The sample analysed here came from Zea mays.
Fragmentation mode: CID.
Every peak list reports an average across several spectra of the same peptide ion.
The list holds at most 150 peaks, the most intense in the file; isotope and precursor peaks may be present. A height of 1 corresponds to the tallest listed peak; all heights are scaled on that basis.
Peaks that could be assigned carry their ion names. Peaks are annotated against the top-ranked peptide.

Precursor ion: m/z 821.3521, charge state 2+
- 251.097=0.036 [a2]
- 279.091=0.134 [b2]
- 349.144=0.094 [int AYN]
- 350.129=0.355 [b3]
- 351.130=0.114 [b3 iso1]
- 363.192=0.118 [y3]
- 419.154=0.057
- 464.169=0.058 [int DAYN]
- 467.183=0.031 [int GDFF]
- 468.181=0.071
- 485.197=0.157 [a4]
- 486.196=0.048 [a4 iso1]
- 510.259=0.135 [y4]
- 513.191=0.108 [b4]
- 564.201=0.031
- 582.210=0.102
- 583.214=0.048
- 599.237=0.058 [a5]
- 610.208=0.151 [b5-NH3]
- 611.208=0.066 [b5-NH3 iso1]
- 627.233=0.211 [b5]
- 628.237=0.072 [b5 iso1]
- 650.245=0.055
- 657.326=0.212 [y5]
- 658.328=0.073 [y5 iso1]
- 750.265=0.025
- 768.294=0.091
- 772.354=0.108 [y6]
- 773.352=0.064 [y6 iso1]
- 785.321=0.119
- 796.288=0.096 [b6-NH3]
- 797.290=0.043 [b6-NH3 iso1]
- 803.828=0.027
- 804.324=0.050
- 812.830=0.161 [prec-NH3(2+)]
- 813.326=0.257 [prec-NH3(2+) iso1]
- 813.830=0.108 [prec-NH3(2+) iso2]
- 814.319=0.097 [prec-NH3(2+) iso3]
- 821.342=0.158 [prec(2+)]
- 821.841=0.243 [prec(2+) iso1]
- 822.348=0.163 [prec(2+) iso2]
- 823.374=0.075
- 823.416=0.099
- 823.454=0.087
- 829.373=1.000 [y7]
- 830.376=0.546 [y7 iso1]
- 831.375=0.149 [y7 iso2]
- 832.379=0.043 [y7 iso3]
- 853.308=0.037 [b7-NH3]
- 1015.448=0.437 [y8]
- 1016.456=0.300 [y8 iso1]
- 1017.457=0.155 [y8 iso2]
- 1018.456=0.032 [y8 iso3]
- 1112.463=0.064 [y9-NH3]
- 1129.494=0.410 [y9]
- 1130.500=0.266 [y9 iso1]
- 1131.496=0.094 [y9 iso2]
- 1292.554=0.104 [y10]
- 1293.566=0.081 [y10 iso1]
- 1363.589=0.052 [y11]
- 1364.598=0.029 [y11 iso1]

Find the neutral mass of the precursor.
In daltons, 1640.690, from (m/z − 1.00728) × 2.

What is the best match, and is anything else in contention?
1) YDAYNWGDFFSTR	very strong